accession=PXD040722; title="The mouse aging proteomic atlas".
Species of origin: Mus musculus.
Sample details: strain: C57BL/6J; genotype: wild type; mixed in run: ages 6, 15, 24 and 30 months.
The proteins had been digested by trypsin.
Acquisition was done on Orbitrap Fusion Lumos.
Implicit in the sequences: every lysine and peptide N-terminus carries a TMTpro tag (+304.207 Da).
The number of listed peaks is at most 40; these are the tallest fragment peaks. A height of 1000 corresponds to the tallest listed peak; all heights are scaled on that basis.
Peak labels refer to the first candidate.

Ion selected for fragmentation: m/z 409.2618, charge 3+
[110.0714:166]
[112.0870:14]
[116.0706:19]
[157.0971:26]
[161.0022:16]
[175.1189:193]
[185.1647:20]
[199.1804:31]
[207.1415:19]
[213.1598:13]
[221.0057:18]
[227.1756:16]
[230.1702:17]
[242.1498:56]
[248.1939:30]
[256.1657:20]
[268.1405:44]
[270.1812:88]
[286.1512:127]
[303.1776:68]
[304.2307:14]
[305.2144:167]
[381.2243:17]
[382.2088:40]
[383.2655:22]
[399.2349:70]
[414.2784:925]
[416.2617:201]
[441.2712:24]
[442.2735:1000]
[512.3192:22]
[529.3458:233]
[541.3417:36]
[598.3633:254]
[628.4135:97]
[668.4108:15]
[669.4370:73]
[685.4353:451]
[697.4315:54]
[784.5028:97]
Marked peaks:
- imm H, 110.0714
- imm R-NH3, 112.0870
- internal VG, 157.0971
- y1, 175.1189
- internal VI-CO, 185.1647
- internal IL-CO, 199.1804
- internal VI, 213.1598
- internal IL, 227.1756
- internal LQ, 242.1498
- internal VGV, 256.1657
- internal GVI, 270.1812
- y2-NH3, 286.1512
- y2, 303.1776
- tag ion, 305.2144
- internal GVIL, 383.2655
- y3-NH3, 399.2349
- a1, 414.2784
- y3, 416.2617
- b1, 442.2735
- y4-NH3, 512.3192
- y4, 529.3458
- b2, 541.3417
- b3, 598.3633
- y5, 628.4135
- y6-NH3, 668.4108
- a4, 669.4370
- y6, 685.4353
- b4, 697.4315
- y7, 784.5028
What it could be:
- HVGVILQR (almost certain, 99%)
Modifications: only the fixed ones | Elemental formula: C49[13C]7H97N15[15N]2O13 | Monoisotopic mass: 1224.7627 Da | Precursor error: +0.7 ppm | Share of listed intensity explained: 95% | Bond coverage: 7 of 7 | Protein: Multidrug and toxin extrusion protein 1 (Slc47a1, Q8K0H1) | Organism: Mus musculus